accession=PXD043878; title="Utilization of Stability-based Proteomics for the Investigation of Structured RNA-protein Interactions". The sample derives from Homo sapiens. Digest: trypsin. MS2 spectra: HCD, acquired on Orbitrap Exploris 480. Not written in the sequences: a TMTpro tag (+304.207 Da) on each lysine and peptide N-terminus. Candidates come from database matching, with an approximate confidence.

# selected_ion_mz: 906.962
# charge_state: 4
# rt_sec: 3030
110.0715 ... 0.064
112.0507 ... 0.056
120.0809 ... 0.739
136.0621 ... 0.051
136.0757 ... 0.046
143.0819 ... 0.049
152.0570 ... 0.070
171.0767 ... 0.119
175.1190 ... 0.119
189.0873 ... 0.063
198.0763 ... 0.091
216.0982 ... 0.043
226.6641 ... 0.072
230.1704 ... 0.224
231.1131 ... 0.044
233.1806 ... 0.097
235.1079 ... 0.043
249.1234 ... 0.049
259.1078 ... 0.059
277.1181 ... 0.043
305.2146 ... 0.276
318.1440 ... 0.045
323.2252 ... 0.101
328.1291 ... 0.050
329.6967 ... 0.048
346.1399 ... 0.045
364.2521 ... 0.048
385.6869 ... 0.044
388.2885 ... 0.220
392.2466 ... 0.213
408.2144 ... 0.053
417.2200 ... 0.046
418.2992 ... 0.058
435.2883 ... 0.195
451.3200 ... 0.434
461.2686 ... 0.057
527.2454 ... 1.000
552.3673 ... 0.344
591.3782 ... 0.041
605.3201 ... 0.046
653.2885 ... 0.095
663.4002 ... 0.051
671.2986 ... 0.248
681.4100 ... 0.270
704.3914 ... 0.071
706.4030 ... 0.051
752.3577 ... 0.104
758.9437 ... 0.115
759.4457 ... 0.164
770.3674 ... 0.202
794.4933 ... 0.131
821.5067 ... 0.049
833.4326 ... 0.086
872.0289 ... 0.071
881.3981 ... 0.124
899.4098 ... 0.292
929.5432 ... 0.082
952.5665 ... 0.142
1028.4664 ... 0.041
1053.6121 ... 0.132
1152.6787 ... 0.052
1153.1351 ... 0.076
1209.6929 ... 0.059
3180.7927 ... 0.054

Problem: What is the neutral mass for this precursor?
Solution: The neutral mass is 3623.819 Da, from (m/z − 1.00728) × 4.

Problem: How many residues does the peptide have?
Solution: It has 27 residues.

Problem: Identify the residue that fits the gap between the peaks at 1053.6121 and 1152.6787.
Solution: The gap is 99.0666, which matches valine (V), residue mass 99.0684.

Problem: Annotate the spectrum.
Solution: 527.25 [b2]; 120.08 [imm(F)]; 451.32 [y1]; 552.37 [y2]; 899.41 [b6]; 305.21 [cleaved tag]; 681.41 [y3]; 671.30 [b4]; 392.25 [b1]; 770.37 [b5]; 952.57 [y6]; 1053.61 [y7]; 794.49 [y4]; 881.40 [b6-H2O]; 171.08 [int ST-H2O]; 752.36 [b5-H2O]; 653.29 [b4-H2O]; 929.54 [y12++]; 872.03 [y11++]; 189.09 [int ST]; 259.11 [int EF-H2O]; 1152.68 [y8]; 706.40 [int DTGK]; 663.40 [y3-H2O]; 249.12 [int EF-CO]; 821.51 [y10++]; 364.25 [a1]; 216.10 [int NT]; 235.11 [int FS]; 277.12 [int EF]; 1028.47 [b7-H2O]; 591.38 [int TGK]

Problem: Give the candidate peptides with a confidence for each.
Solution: SC(diox)SGVEFSTSGSSNTDTGKVTGTLETK [strong, 90%]